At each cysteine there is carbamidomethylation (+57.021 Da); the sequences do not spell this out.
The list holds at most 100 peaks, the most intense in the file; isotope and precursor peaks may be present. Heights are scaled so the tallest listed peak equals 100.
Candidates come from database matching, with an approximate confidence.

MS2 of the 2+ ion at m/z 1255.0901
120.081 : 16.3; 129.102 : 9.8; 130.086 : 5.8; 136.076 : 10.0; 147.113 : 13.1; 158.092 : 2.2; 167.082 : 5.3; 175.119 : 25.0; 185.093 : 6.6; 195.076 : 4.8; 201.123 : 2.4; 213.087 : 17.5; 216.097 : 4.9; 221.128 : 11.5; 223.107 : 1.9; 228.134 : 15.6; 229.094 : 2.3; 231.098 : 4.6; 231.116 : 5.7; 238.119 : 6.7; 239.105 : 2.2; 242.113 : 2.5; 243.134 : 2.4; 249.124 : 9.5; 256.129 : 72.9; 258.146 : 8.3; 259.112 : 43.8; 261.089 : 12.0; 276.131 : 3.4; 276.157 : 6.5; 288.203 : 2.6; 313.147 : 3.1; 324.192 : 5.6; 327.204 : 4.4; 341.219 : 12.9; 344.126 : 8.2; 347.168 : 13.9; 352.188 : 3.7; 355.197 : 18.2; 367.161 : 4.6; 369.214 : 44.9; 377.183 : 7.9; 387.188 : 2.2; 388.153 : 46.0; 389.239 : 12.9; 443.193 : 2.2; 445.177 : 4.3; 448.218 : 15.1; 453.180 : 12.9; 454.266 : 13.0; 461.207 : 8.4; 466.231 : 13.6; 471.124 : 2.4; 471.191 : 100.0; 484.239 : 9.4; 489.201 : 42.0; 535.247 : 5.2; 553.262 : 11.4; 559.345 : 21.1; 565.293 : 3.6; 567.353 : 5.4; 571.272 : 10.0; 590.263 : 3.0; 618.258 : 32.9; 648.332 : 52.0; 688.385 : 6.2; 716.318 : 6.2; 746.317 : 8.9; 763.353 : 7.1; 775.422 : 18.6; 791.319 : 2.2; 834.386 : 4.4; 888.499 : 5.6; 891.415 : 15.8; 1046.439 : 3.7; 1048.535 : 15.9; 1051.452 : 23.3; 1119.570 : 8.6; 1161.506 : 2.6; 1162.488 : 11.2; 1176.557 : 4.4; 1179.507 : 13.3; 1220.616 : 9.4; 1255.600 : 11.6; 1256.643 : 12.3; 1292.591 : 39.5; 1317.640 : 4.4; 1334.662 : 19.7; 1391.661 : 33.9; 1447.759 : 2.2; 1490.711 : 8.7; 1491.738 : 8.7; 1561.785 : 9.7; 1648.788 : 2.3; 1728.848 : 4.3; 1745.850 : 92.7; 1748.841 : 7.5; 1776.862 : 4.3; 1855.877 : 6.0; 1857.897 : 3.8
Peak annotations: 175.12 y1, 347.17 y3, 448.22 y4, 648.33 y6, 763.35 y7, 834.39 y8, 891.42 y9, 1051.45 y10, 1179.51 y11, 590.26 y11^2+, 1292.59 y12, 1391.66 y13, 1490.71 y14, 1561.79 y15, 1648.79 y16, 1745.85 y17, 259.11 b2, 388.15 b3, 489.20 b4, 158.09 y1-NH3, 1161.51 y11-H2O, 1162.49 y11-NH3, 1728.85 y17-NH3, 1855.88 y18-H2O, 471.19 b4-H2O, 618.26 b5-H2O, 746.32 b6-H2O, 231.12 a2, 461.21 a4, 167.08 internal PS-H2O, 185.09 internal PS, 201.12 internal SL, 213.09 internal ET-H2O, 221.13 internal TF-CO, 231.10 internal ET, 238.12 internal PSA-H2O, 249.12 internal TF, 256.13 internal PSA, 258.15 internal SAV, 261.09 internal ME, 341.22 internal VLQ, 355.20 internal PSAV, 377.18 internal TFQ, 387.19 internal ADSL, 454.27 internal PSAVV, 567.35 internal PSAVVL, 120.08 immonium F
Shortlist:
1. [Formyl]-VMETFQPSAVVLQCGADSLTGDR: 90%
Molecular formula: C105H169N29O38S2 | Theoretical neutral mass: 2508.1625 Da | Bond coverage: 18 of 22 | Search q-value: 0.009 | Precursor neutral mass: 2508.166 Da

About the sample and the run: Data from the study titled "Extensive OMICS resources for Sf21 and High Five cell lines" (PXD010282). The study's record names Spodoptera frugiperda and Trichoplusia ni. Proteins were cut into peptides with trypsin. The software merged each recognised isotope cluster into one peak at charge 1.